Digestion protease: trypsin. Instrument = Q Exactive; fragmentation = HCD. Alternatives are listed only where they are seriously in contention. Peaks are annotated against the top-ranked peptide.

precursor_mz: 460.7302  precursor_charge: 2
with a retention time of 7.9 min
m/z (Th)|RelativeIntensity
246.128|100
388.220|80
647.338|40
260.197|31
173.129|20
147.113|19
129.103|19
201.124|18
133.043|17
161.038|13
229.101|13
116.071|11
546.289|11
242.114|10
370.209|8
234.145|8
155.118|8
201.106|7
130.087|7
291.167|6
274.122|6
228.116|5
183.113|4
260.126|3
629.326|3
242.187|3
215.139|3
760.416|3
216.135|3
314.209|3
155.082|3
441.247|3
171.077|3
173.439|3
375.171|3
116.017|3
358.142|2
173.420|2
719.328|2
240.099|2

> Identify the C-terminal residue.
K (lysine).

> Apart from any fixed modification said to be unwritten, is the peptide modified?
Yes, carbamidomethylation on C1.

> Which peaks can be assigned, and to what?
y1-H2O	129.10
y1-NH3	130.09
a1	133.04
y1	147.11
int(PG)	155.08
int(IT)	215.14
y2-H2O	216.14
y2	234.15
int(PGS)	242.11
a2	246.13
int(TSA)	260.13
b2	274.12
y3	291.17
y4-H2O	370.21
b3	375.17
y4	388.22
y5-H2O	441.25
y6	546.29
y7-H2O	629.33
y7	647.34
y8	760.42

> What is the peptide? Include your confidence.
* C(+57.02)ITSAPGSK - 99%

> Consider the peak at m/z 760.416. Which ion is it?
The ion y8 gives the peak at m/z 760.416; it corresponds to the last 8 residues (ITSAPGSK), charge 1+.

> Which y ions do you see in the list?
y1, y2, y3, y4, y6, y7 and y8.

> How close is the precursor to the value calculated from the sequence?
Theoretical m/z = 460.7289, thus error = +2.7 ppm.